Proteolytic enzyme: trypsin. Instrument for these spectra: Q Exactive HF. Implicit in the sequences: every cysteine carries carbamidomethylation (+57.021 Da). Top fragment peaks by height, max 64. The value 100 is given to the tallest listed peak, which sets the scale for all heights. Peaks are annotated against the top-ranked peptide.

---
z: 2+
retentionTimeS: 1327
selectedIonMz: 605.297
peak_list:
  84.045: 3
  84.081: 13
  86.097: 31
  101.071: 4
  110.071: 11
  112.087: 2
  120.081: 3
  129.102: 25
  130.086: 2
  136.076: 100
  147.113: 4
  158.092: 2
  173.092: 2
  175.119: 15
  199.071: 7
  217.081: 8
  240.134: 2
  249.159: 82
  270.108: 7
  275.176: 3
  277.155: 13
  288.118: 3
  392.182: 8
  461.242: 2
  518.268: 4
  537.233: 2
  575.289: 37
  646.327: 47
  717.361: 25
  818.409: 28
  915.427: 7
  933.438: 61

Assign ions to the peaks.
y1 (175.119), y4 (461.242), y5 (518.268), y6 (575.289), y7 (646.327), y8 (717.361), y9 (818.409), y10 (933.438), b2 (277.155), b3 (392.182), y1-NH3 (158.092), y10-H2O (915.427), a2 (249.159), TA internal (173.092), DT-H2O internal (199.071), DT internal (217.081), DTA-H2O internal (270.108), DTA internal (288.118), immonium Q-NH3 (84.045), immonium L/I (86.097), immonium Q (101.071), immonium R-NH3 (112.087), immonium Y (136.076)

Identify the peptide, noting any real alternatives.
YIDTAAGGSQAR
P(correct): 99%

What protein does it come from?
Protein transport protein SEC23 (DPMN_096295, A0A9D4L8G5), residues 707 to 718.

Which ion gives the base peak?
The peak at m/z 136.076 is the ion immonium Y, which here means the immonium ion of tyrosine.

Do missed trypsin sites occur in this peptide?
No.